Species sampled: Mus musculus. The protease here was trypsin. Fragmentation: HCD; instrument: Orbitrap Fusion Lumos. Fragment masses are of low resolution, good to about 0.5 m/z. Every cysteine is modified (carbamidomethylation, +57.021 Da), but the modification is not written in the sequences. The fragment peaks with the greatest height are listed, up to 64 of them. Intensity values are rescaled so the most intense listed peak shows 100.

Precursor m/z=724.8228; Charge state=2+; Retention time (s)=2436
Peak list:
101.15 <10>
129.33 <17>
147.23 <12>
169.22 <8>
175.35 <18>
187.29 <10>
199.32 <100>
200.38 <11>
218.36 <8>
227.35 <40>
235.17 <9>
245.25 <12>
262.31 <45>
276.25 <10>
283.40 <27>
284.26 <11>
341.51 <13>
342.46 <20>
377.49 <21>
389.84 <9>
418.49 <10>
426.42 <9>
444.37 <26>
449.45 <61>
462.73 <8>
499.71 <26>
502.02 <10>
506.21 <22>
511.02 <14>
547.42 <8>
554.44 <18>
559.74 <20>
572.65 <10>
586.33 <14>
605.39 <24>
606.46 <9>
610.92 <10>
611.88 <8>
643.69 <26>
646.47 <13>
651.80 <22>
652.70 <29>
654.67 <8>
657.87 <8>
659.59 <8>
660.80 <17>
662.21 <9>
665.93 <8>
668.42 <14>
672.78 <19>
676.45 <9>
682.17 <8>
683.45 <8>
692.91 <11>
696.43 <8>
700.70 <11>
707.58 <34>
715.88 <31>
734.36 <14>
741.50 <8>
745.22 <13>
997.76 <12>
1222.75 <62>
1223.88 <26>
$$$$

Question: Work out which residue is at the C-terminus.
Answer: That is arginine (R).

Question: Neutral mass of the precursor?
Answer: 1447.631 Da; that is (m/z − 1.00728) times 2.

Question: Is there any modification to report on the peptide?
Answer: The answer is no.

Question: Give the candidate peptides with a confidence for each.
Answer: IIDEDEEVESDR
Assignment confidence: 98%
Alternative assignments: none

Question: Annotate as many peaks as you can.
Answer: y1 175.35 | a2 199.32 | b2 227.35 | b3 342.46 | y3 377.49 | y4 506.21 | y9++ 554.44 | b5 586.33 | y5 605.39 | y5 isotope 606.46 | y11++ 668.42 | parent-H2O++ 715.88 | y6 734.36 | y10 1222.75 | y10 isotope 1223.88